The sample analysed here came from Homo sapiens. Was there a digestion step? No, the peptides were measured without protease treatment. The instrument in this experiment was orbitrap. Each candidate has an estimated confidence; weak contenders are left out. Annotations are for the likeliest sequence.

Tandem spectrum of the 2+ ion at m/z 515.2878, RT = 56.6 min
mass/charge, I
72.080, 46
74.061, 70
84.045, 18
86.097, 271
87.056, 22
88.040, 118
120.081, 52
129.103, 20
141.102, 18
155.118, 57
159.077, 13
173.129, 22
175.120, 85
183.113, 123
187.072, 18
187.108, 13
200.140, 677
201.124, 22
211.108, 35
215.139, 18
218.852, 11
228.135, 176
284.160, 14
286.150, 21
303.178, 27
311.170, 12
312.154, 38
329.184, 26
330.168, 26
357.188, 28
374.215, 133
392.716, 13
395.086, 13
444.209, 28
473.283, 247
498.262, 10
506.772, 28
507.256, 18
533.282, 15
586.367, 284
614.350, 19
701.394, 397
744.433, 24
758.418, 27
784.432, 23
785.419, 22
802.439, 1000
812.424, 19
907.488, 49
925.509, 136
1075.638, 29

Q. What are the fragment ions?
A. y1 (175.120), y2 (303.178), y3 (374.215), y4 (473.283), y5 (586.367), y6 (701.394), y7 (802.439), b2 (228.135), b3 (329.184), b4 (444.209), y2-17 (286.150), y3-17 (357.188), y7-18 (784.432), y7-17 (785.419), y7-18^2 (392.716), b2-17 (211.108), b3-18 (311.170), b3-17 (312.154), a1 (87.056), a2 (200.140), p-17^2 (506.772), internal LT (215.139), internal LTD (330.168), imm V (72.080), imm T (74.061), imm Q-17 (84.045), imm L/I (86.097), imm D (88.040)

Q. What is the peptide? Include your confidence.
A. {"NLTDIVAQR": "99%"}

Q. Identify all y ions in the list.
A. y1, y2, y3, y4, y5, y6 and y7.

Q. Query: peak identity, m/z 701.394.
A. That's y6 at m/z 701.394, in other words the last 6 residues (DIVAQR), charge 1+.

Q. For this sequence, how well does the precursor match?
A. Expected m/z 515.2880; deviation -0.4 ppm.

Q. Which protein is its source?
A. ADP-ribosylation factor-like protein 16 (ARL16, Q0P5N6), residues 68 to 76.